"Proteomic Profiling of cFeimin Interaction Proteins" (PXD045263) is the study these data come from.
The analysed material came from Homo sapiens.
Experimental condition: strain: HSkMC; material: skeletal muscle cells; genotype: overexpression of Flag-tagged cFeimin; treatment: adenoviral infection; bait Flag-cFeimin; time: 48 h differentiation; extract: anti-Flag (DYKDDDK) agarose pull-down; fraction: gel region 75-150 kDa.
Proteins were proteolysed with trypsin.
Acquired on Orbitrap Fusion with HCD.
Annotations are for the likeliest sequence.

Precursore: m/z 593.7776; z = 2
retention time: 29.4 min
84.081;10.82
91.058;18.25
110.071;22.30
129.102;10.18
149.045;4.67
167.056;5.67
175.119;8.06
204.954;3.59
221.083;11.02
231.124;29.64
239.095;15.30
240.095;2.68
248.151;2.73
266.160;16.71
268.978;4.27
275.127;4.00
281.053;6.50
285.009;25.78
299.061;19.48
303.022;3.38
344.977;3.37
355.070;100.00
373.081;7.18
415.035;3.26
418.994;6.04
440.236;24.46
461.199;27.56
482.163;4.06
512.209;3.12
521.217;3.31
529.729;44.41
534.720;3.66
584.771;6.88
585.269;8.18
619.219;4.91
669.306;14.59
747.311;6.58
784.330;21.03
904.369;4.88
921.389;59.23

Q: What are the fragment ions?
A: 84.081 is immonium K-NH3; 110.071 is immonium H; 175.119 is y1; 248.151 is b2-H2O; 266.160 is b2; 275.127 is int(HH); 440.236 is y3; 461.199 is y7^2; 482.163 is int(HDND); 521.217 is y8-NH3^2; 529.729 is y8^2; 584.771 is p-H2O^2; 585.269 is p-NH3^2; 669.306 is y5; 747.311 is b6; 784.330 is y6; 904.369 is y7-NH3; 921.389 is y7

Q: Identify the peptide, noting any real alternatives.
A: KHHDNDHQR - 99%